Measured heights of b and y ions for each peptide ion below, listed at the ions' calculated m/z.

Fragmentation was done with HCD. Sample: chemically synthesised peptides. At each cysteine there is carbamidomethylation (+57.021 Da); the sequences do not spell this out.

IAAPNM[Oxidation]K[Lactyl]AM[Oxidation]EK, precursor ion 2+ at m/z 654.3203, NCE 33
<peaks>
147.113 / 5 y1+
185.128 / 56 b2+
256.166 / 10 b3+
276.155 / 4 y2+
423.191 / 6 y3+
478.215 / 5 y7++
494.228 / 11 y4+
516.746 / 1 b9++
526.741 / 100 y8++
562.260 / 23 y9++
694.344 / 9 y5+
841.379 / 9 y6+
955.422 / 13 y7+
1052.475 / 28 y8+
1123.512 / 9 y9+
1194.549 / 4 y10+
</peaks>

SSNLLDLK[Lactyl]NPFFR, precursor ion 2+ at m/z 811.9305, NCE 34
<peaks>
175.119 / 52 y1+
289.114 / 30 b3+
322.187 / 7 y2+
402.198 / 21 b4+
497.279 / 5 y7++
566.309 / 33 y4+
680.352 / 37 y5+
880.468 / 40 y6+
993.552 / 33 y7+
1108.579 / 100 y8+
1221.663 / 54 y9+
1334.747 / 7 y10+
</peaks>

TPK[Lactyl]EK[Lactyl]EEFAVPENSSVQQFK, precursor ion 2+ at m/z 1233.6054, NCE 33
<peaks>
147.113 / 4 y1+
199.108 / 3 b2+
294.181 / 5 y2+
399.224 / 12 b3+
422.240 / 4 y3+
528.266 / 19 b4+
550.298 / 14 y4+
649.367 / 6 y5+
728.383 / 14 b5+
736.399 / 5 y6+
823.431 / 8 y7+
857.425 / 12 b6+
937.474 / 8 y8+
986.468 / 13 b7+
1066.516 / 4 y9+
1133.536 / 7 b8+
1134.555 / 3 y18++
1163.569 / 100 y10+
1204.573 / 9 b9+
1262.638 / 14 y11+
1303.642 / 4 b10+
1333.675 / 11 y12+
1480.743 / 7 y13+
1609.786 / 4 y14+
1738.828 / 3 y15+
</peaks>

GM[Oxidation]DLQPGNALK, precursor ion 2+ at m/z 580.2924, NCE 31
<peaks>
147.113 / 15 y1+
205.064 / 19 b2+
260.197 / 9 y2+
320.091 / 54 b3+
331.234 / 3 y3+
364.208 / 1 y7++
433.175 / 13 b4+
445.277 / 2 y4+
502.298 / 3 y5+
551.782 / 2 y10++
561.234 / 1 b5+
599.351 / 100 y6+
658.286 / 1 b6+
715.308 / 1 b7+
727.410 / 10 y7+
840.494 / 5 y8+
900.388 / 1 b9+
955.521 / 23 y9+
</peaks>

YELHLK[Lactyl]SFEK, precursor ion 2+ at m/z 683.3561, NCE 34
<peaks>
147.113 / 56 y1+
276.155 / 22 y2+
293.113 / 86 b2+
406.197 / 5 b3+
423.224 / 14 y3+
480.761 / 71 y7++
510.256 / 37 y4+
537.303 / 47 y8++
543.256 / 34 b4+
601.824 / 11 y9++
656.340 / 26 b5+
710.372 / 75 y5+
823.456 / 100 y6+
856.456 / 26 b6+
943.488 / 21 b7+
960.515 / 74 y7+
1073.599 / 34 y8+
1090.557 / 12 b8+
1202.642 / 7 y9+
1219.599 / 14 b9+
</peaks>